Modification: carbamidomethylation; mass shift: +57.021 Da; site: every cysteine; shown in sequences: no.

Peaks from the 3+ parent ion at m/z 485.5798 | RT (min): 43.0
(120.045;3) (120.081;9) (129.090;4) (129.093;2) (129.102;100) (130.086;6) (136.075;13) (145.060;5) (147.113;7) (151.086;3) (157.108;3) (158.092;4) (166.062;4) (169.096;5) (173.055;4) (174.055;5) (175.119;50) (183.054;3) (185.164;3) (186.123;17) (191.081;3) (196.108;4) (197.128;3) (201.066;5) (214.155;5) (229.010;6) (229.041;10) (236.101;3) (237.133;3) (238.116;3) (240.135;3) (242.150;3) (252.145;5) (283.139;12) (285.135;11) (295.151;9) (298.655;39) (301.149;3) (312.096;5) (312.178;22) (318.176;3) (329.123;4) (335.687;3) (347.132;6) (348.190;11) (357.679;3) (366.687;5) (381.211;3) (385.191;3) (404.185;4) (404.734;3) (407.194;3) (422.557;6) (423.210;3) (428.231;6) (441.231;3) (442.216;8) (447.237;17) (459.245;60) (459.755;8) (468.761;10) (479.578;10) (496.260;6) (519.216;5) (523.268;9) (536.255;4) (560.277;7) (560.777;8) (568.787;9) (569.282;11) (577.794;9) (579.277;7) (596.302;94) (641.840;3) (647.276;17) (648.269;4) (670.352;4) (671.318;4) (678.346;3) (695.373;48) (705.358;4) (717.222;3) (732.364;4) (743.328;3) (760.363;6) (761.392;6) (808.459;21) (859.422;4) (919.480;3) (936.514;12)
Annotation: 175.119 (y1); 459.245 (y3); 596.302 (y4); 298.655 (y4 2+); 129.102 (b2 2+); 157.108 (y1-H2O); 158.092 (y1-NH3); 441.231 (y3-H2O); 442.216 (y3-NH3); 579.277 (y4-NH3); 479.578 (parent-H2O 3+); 285.135 (internal HF); 120.081 (F immonium)
Likeliest peptide: KKLVDDCHHFR [50%]; or KKLVDDCHFHR [15%]
Precursor neutral mass: 1453.718 Da

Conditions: Organism(s): Homo sapiens. Conditions of this sample: material: frontal cortex; clinical group: Alzheimer's disease. Enzyme: trypsin. Spectra were acquired by HCD fragmentation; the instrument was Orbitrap Eclipse.